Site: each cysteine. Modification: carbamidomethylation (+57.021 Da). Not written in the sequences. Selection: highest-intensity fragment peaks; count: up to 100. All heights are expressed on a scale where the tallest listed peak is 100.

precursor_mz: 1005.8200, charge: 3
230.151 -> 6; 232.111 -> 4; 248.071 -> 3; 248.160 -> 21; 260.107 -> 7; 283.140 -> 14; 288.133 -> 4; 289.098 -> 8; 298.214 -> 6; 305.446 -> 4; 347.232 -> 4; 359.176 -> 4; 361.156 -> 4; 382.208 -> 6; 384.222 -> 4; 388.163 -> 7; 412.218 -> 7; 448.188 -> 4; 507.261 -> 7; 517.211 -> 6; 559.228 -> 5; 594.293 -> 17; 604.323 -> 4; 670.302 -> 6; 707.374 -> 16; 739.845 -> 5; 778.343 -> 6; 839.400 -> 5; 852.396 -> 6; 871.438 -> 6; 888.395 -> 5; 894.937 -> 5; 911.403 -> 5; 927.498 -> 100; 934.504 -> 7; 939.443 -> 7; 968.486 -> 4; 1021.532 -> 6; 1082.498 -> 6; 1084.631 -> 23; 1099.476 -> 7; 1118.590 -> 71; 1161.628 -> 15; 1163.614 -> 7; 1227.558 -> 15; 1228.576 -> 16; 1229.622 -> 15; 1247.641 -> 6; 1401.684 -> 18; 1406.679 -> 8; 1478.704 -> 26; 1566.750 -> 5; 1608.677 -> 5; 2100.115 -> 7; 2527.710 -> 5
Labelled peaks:
230.151 → y2-H2O
248.160 → y2
283.140 → int. PGQ
298.214 → b3
347.232 → y3
359.176 → int. VVC
361.156 → int. LSC
382.208 → int. PGQV
388.163 → int. VCQ
412.218 → int. PSGGI
448.188 → int. SCVT
507.261 → y4
517.211 → int. VCQE
594.293 → y5
670.302 → int. PGQVCQ
707.374 → y6
852.396 → b7
934.504 → y9
939.443 → b8
1021.532 → y10
1099.476 → b9
1118.590 → y11
1227.558 → b10
1229.622 → y12-NH3
1406.679 → y13
Likeliest peptide: VVVCQEHSCKPGQVCQPSGGILSCVTK as its M+1 isotope (0.75) or VVVCQEHSCKPGQ[Deamidated]VCQPSGGILSCVTK (0.10)

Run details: Taxonomy: Homo sapiens. Experimental condition: material: colon mucosa biopsy (sigmoid); clinical group: ulcerative colitis (non-inflamed tissue); method: nanoLC C18, Q Exactive Plus, positive DDA, label-free. Digestion enzyme: trypsin. These are HCD spectra.